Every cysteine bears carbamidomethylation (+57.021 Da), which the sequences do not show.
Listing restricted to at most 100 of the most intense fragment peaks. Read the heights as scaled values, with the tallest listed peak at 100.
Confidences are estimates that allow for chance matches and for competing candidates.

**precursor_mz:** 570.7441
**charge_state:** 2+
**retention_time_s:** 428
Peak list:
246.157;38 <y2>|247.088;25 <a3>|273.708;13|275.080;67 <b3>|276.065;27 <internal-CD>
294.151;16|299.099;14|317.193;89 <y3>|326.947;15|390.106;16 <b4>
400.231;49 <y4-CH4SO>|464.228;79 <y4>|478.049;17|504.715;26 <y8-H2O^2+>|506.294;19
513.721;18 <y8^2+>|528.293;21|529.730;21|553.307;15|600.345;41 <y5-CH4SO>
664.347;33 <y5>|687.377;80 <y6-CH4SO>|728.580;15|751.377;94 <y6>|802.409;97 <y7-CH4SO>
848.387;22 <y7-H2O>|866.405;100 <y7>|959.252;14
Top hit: GGCDSK(+72.02)M(+15.99)AAR
Confidence: 90%
Modifications: lactylation on K6 and oxidation on M7; Calculated monoisotopic mass: 1139.4699 Da; Precursor error: +3.2 ppm; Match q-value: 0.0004; Species: Homo sapiens; Neutral mass: 1139.474 Da; Residues the ladder does not order: A9-R10

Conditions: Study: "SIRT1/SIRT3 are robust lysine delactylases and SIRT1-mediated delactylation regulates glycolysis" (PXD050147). Organism(s): Homo sapiens. The study asks whether the sirtuins SIRT1 and SIRT3 remove lysine lactylation (Kla) and which proteins they target. Proteins from wild-type, SIRT1 knockout and SIRT3 knockout HepG2 cells were digested, and lactylated or acetylated peptides were enriched with pan-specific antibodies and quantified. Sample conditions: strain: HepG2; material: cells; health: hepatoblastoma; genotype: SIRT1 knockout; extract: lysine lactylation peptide enrichment (pan anti-Kla). The proteins had been digested by trypsin. Acquisition: HCD on Q Exactive HF.